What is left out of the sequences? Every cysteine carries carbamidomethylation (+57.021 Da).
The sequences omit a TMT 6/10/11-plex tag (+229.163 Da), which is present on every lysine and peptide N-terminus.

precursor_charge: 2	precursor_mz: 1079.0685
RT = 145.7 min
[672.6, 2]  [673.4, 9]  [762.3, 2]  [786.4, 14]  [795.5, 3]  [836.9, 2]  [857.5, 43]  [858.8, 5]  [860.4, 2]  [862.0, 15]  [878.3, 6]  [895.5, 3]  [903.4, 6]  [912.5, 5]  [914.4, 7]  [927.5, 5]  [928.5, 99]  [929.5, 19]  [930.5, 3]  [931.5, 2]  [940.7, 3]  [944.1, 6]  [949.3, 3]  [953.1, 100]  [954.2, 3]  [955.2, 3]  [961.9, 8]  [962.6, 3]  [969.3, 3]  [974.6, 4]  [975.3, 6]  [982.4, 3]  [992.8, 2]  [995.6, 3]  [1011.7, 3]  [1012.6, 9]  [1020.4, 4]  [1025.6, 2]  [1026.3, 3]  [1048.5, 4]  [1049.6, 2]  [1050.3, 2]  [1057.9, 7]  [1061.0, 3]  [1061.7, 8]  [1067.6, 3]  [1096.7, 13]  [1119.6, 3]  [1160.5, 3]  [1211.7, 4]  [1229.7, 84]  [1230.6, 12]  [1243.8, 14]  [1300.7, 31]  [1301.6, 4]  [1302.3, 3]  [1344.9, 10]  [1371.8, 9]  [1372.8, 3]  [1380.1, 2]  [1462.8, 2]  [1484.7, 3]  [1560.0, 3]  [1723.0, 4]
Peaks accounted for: 914.4 [y8] | 1061.7 [y9] | 1229.7 [y11] | 1300.7 [y12] | 1371.8 [y13] | 1484.7 [y14] | 673.4 [b5] | 786.4 [b6] | 857.5 [b7] | 928.5 [b8] | 1025.6 [b9] | 1096.7 [b10] | 1243.8 [b11] | 1344.9 [b12] | 1560.0 [b14] | 1723.0 [b15] | 795.5 [y7-H2O] | 1211.7 [y11-H2O] | 929.5 [b8 13C] | 1230.6 [y11 13C] | 1301.6 [y12 13C] | 1372.8 [y13 13C]
Peptide candidates:
#1 ITGTALAAPAFTSQYTVTD 0.99
Molecular formula: C94[13C]4H154N21[15N]O32; Calculated monoisotopic mass: 2156.1204 Da; Precursor error: +0.9 ppm; Protein's organism: Paratrimastix pyriformis; Neutral mass: 2156.122 Da; Cleavage: one end was not made by the enzyme

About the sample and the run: The biological source of the sample is Paratrimastix pyriformis. Sample details: material: cells; tmt channels: differential centrifugation subcellular fractions (LOPIT). The enzyme used for digestion was trypsin. Note that the data were acquired on Orbitrap Fusion with CID fragmentation. Low-resolution MS/MS; allow 0.5 m/z on fragment masses.